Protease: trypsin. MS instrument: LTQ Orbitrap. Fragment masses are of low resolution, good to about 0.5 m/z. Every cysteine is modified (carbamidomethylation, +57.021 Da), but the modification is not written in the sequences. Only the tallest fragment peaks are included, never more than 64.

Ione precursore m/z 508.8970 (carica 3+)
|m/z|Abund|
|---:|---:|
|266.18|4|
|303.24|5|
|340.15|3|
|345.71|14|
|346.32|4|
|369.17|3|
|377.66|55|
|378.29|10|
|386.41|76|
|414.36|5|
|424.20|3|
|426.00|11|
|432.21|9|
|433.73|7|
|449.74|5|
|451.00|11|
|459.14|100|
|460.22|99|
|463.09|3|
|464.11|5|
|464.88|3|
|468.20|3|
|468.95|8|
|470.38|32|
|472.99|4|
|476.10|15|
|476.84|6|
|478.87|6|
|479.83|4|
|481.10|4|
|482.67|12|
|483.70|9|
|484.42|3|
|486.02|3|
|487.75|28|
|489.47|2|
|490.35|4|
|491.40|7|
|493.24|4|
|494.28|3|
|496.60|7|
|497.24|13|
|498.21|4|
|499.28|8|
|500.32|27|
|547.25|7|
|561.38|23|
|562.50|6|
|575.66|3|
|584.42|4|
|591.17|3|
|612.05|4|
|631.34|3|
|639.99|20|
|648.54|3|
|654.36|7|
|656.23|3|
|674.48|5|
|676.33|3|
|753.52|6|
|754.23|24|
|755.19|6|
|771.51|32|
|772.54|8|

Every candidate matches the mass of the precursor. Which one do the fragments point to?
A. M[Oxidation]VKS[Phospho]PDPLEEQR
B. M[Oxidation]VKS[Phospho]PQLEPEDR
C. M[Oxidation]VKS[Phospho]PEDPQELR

Chosen: A (M[Oxidation]VKS[Phospho]PDPLEEQR). The counts of b and y ions that match are 14 for A, 2 for B and 3 for C.

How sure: 99%
Labelled peaks: 303.24 (y2), 377.66 (b6++), 386.41 (y6++), 432.21 (y3), 433.73 (b8-H3PO4++), 482.67 (b8++), 561.38 (y4), 562.50 (y4 13C), 639.99 (y10++), 674.48 (y5), 754.23 (b6), 755.19 (b6 13C), 771.51 (y6), 772.54 (y6 13C)